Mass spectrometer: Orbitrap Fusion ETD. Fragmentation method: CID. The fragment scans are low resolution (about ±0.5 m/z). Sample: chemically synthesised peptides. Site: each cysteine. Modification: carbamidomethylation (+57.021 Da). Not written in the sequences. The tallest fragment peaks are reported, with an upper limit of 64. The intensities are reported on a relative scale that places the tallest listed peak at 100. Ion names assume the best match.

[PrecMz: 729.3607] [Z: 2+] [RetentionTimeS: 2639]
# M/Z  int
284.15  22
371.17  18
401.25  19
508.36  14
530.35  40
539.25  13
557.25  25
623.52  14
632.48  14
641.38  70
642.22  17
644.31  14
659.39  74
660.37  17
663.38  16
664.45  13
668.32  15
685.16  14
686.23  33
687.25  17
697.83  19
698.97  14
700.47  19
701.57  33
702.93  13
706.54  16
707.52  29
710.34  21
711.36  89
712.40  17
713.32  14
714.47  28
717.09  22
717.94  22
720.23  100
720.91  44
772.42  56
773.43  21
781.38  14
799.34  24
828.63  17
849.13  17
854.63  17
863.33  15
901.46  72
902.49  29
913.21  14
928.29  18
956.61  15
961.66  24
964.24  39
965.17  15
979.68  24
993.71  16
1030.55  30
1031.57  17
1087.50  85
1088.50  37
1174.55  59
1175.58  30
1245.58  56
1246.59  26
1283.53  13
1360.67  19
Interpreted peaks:
401.25	y3
530.35	y4
659.39	y5
772.42	y6
901.46	y7
1030.55	y8
1087.50	y9
1174.55	y10
1245.58	y11
623.52	y11^2
1360.67	y12
284.15	b3
371.17	b4
557.25	b6
686.23	b7
799.34	b8
928.29	b9
1283.53	b12
641.38	y5-H2O
539.25	b6-H2O
668.32	b7-H2O
781.38	b8-H2O
720.23	precursor-H2O^2
642.22	y5-H2O M+1
660.37	y5 M+1
687.25	b7 M+1
773.43	y6 M+1
902.49	y7 M+1
1031.57	y8 M+1
1088.50	y9 M+1
1175.58	y10 M+1
1246.59	y11 M+1
Top candidate: PDASGEEIEELLR
Posterior probability: 0.99
Not ruled out: none
Modified residues: none
Elemental formula: C61H100N16O25
Calculated mass: 1456.7046 Da
Mass error: +1.6 ppm
Share of listed intensity explained: 61%
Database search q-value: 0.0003
Observed mass: 1456.707 Da
Specificity: one end was not made by the enzyme